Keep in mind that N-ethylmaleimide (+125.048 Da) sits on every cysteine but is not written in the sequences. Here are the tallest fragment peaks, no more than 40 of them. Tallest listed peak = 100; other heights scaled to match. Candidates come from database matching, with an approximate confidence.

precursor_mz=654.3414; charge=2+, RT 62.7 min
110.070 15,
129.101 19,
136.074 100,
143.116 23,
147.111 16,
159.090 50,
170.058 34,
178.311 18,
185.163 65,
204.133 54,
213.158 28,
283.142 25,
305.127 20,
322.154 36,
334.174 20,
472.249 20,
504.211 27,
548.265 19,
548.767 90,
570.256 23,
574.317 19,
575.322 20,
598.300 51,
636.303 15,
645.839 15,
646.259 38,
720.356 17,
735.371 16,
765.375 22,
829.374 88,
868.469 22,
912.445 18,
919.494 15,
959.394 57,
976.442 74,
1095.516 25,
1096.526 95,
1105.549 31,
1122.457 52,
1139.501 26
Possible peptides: {"IVCGHVLAADGK": "60%", "none of these": "40%"}
Precursor neutral mass: 1306.668 Da
Assignments:
110.070 15 = immonium H,
129.101 19 = y1-H2O,
136.074 100 = unknown,
143.116 23 = unknown,
147.111 16 = y1,
159.090 50 = unknown,
170.058 34 = unknown,
178.311 18 = unknown,
185.163 65 = a2,
204.133 54 = y2,
213.158 28 = b2,
283.142 25 = unknown,
305.127 20 = unknown,
322.154 36 = unknown,
334.174 20 = unknown,
472.249 20 = unknown,
504.211 27 = unknown,
548.265 19 = y10++,
548.767 90 = unknown,
570.256 23 = unknown,
574.317 19 = y6,
575.322 20 = unknown,
598.300 51 = unknown,
636.303 15 = unknown,
645.839 15 = unknown,
646.259 38 = unknown,
720.356 17 = unknown,
735.371 16 = unknown,
765.375 22 = unknown,
829.374 88 = unknown,
868.469 22 = unknown,
912.445 18 = unknown,
919.494 15 = unknown,
959.394 57 = unknown,
976.442 74 = unknown,
1095.516 25 = y10,
1096.526 95 = unknown,
1105.549 31 = unknown,
1122.457 52 = unknown,
1139.501 26 = unknown

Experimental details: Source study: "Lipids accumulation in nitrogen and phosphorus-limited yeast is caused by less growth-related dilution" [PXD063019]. Organisms in this study: Yarrowia lipolytica and Rhodotorula toruloides. The digestion used trypsin. Precursor fragmentation: HCD.